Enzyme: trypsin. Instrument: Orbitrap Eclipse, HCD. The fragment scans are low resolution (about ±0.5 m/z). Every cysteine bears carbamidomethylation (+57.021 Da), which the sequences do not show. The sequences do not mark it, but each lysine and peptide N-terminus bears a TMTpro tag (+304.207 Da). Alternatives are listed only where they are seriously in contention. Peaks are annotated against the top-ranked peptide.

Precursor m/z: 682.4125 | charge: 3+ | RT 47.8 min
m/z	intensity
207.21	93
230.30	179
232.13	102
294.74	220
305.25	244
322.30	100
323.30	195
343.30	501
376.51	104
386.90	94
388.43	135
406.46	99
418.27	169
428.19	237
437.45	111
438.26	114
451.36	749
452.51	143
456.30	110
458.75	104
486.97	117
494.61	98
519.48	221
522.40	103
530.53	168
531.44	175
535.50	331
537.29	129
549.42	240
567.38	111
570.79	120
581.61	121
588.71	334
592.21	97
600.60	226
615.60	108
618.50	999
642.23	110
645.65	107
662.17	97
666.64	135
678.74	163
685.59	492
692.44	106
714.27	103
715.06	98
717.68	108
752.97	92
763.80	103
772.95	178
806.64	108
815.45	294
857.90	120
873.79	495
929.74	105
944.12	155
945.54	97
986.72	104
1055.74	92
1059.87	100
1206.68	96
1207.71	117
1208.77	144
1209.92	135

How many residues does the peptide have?
14 residues in total.

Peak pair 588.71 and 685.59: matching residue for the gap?
Gap 96.88: proline (P), residue mass 97.05.

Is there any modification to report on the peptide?
The answer is no.

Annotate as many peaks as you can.
451.36,y(1)
588.71,y(2)
685.59,y(3)
343.30,y(3)^2+
386.90,y(4)^2+
1059.87,y(7)
530.53,y(7)^2+
615.60,y(9)^2+
418.27,b(1)
519.48,b(2)
618.50,b(3)
986.72,b(7)
600.60,b(3)-H2O
437.45,y(5)^2+ or b(6)^2+
873.79,y(5) or b(6)
452.51,y(1) 13C

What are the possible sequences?
LTVPTGLSVTSPHK
Probability: 99%